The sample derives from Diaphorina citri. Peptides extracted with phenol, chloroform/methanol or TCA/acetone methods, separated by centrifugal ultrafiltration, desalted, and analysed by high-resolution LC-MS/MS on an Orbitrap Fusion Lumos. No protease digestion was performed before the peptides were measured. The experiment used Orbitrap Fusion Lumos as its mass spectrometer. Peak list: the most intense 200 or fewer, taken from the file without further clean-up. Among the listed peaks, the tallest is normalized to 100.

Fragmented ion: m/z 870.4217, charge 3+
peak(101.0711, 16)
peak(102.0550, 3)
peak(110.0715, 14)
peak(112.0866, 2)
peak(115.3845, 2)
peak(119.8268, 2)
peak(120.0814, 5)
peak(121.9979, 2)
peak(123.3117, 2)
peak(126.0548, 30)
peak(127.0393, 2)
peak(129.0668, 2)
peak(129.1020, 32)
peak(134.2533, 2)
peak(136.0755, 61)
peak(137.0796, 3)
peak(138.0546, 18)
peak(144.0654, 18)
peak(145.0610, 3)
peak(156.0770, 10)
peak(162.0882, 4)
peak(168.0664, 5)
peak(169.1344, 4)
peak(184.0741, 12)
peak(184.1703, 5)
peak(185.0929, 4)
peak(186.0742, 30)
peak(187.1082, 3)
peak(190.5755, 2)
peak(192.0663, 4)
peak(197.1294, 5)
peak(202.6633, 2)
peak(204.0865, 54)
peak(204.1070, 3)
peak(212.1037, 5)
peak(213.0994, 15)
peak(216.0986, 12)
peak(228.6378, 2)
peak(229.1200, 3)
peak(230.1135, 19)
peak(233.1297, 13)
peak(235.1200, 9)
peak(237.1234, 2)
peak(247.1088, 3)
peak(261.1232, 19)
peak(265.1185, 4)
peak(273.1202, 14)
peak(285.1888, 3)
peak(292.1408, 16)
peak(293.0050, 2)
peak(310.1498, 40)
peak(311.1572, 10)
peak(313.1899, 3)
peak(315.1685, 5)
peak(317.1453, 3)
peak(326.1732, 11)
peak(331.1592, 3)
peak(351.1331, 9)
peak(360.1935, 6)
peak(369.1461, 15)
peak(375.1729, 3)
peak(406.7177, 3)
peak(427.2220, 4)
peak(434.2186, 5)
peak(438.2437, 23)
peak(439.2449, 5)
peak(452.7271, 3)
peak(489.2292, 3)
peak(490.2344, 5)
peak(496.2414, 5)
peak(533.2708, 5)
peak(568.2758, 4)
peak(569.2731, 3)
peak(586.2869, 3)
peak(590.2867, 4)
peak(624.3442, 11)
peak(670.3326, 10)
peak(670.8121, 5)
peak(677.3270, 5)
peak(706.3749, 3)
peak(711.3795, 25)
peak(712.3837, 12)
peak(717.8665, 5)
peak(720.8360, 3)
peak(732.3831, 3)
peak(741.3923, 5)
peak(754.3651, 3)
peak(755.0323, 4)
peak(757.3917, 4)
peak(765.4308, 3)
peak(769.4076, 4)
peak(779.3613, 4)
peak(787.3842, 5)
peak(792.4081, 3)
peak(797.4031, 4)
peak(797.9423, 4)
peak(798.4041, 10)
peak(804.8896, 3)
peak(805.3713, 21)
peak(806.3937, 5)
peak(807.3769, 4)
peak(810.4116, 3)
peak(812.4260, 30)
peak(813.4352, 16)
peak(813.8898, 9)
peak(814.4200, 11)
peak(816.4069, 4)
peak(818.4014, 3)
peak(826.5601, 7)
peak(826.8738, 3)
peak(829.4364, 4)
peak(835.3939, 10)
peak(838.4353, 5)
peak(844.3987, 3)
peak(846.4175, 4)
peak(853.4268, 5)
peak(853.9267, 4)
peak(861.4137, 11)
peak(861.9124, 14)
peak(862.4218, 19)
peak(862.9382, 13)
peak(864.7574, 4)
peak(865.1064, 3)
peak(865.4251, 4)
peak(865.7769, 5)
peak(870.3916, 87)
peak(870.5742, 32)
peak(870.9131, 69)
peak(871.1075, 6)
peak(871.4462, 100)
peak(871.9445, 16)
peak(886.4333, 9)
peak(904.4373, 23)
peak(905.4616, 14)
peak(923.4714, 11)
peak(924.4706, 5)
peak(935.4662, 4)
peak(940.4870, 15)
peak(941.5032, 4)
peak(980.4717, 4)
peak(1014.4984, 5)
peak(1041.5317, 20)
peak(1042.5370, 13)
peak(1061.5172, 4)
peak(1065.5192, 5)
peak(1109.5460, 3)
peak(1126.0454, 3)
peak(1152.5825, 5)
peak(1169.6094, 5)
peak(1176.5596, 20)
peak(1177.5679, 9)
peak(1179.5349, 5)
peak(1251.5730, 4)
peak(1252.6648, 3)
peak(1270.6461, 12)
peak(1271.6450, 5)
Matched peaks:
m/z 101.0711: immonium Q
m/z 102.0550: immonium E
m/z 110.0715: immonium H
m/z 136.0755: immonium Y
m/z 137.0796: immonium Y isotope
m/z 213.0994: y2
m/z 233.1297: a2
m/z 261.1232: b2
m/z 273.1202: internal SGQ
m/z 292.1408: y3-H2O
m/z 310.1498: y3
m/z 315.1685: internal SQV
m/z 317.1453: internal TSQ
m/z 326.1732: internal PVE
m/z 331.1592: internal TQT
m/z 360.1935: b3
m/z 406.7177: y8 2+
m/z 427.2220: internal PVET
m/z 438.2437: y4
m/z 439.2449: y4 isotope
m/z 489.2292: b4
m/z 590.2867: b5
m/z 624.3442: y6
m/z 677.3270: b6
m/z 711.3795: y7
m/z 712.3837: y7 isotope
m/z 805.3713: b7
m/z 812.4260: y8
m/z 813.4352: y8 isotope
m/z 844.3987: y16-H2O 2+
m/z 853.4268: y16 2+
m/z 853.9267: y16 2+ isotope
m/z 864.7574: parent-NH3 3+
m/z 886.4333: b8-H2O
m/z 904.4373: b8
m/z 923.4714: y9-NH3
m/z 924.4706: y9-NH3 isotope
m/z 940.4870: y9
m/z 1041.5317: y10
m/z 1042.5370: y10 isotope
m/z 1152.5825: y11-NH3
m/z 1169.6094: y11
m/z 1176.5596: b11
m/z 1177.5679: b11 isotope
m/z 1270.6461: y12
m/z 1271.6450: y12 isotope
Leading candidate: YPVETSQVSGQYTQTQTSSVKPHG - confident
PTMs: none | Chemical formula: C112H173N31O41 | Monoisotopic mass: 2608.2405 Da | Error: +1.1 ppm | Share of listed intensity explained: 36% | Bonds covered: 18 of 23 | Source protein: Protein lingerer-like (LOC103519259, A0A1S3DJZ2) | Location: 255-278 | Species: Diaphorina citri